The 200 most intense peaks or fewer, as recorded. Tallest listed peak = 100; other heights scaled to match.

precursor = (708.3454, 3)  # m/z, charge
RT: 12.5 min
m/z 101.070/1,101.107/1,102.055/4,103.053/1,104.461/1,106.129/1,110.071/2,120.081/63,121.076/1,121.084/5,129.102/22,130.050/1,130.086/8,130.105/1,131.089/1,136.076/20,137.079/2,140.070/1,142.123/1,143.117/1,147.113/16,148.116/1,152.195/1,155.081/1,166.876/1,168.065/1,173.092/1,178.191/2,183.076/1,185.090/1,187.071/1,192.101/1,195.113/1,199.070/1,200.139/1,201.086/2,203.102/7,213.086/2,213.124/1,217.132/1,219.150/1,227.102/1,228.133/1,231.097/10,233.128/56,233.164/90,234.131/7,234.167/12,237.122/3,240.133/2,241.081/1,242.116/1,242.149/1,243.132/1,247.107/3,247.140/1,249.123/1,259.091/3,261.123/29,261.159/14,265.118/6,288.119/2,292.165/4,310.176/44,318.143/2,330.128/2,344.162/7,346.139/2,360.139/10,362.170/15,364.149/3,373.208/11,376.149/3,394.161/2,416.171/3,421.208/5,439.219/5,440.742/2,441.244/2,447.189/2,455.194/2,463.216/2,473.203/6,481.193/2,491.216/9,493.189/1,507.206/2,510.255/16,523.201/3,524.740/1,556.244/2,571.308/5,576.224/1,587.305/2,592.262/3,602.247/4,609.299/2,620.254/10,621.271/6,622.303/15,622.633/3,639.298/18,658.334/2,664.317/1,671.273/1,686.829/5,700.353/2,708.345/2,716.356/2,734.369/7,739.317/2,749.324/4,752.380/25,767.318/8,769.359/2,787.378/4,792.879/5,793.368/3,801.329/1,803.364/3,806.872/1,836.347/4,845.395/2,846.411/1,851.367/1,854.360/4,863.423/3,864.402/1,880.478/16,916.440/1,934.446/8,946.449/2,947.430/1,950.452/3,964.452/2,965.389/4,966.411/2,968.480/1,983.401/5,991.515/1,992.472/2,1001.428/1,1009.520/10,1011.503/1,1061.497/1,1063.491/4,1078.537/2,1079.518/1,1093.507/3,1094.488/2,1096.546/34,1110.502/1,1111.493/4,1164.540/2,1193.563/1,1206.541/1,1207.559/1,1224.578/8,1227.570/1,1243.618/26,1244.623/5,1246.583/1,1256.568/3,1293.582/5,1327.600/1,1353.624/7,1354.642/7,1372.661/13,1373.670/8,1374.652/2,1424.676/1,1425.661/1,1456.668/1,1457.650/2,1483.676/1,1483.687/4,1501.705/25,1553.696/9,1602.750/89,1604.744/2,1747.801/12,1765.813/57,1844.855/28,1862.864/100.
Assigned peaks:
147.113 → y1 +K
310.176 → y2 +Y
439.219 → y3 +E
510.255 → y4 +A
639.298 → y5 +E
752.380 → y6 +L
880.478 → y7 +K
440.742 → y7^2+
1009.520 → y8 +E
1096.546 → y9 +S
1243.618 → y10 +F
1372.661 → y11 +E
686.829 → y11^2+
1501.705 → y12 +E
1602.750 → y13 +T
1765.813 → y14 +Y
1862.864 → y15 +P
261.159 → b2 +FI
129.102 → y1-H2O
130.086 → y1-NH3
292.165 → y2-H2O
421.208 → y3-H2O
734.369 → y6-H2O
991.515 → y8-H2O
1078.537 → y9-H2O
1079.518 → y9-NH3
1483.687 → y12-H2O
792.879 → y13-H2O^2+
793.368 → y13-NH3^2+
1747.801 → y14-H2O
1844.855 → y15-H2O
1353.624 → b11-H2O
233.164 → a2
708.345 → precursor^3+
173.092 → EA-CO internal
183.076 → EA-H2O internal
201.086 → EA internal
203.102 → TE-CO internal
213.086 → TE-H2O internal
231.097 → TE internal
233.128 → PY-CO internal
237.122 → YT-CO internal
241.081 → EE-H2O internal
243.132 → LE internal
247.107 → YT-H2O internal
259.091 → EE internal
261.123 → PY internal
265.118 → YT internal
330.128 → EAE internal
344.162 → PYT-H2O internal
346.139 → EFS-H2O internal
360.139 → TEE internal
362.170 → PYT internal
364.149 → EFS internal
376.149 → YTE-H2O internal
394.161 → YTE internal
491.216 → PYTE internal
493.189 → EEFS internal
507.206 → TEEF internal
523.201 → YTEE internal
620.254 → PYTEE internal
767.318 → PYTEEF internal
101.107 → K immonium
102.055 → E immonium
120.081 → F immonium
136.076 → Y immonium
121.084 → F immonium M+1
130.105 → y1-H2O M+1
131.089 → y1-NH3 M+1
137.079 → Y immonium M+1
148.116 → y1 M+1
234.131 → PY-CO internal M+1
234.167 → a2 M+1
441.244 → y7^2+ M+1
1244.623 → y10 M+1
1373.670 → y11 M+1
Match: FIPYTEEFSEKLEAEYK - 99%
Modifications: none; Chemical formula: C100H143N19O32; Matched intensity: 81%; Cleavages seen: 15 of 16; Observed mass: 2122.014 Da

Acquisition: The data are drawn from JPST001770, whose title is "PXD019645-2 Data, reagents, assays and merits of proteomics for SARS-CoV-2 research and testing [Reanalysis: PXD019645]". The protease used was trypsin. For these measurements the instrument was Orbitrap Fusion Lumos.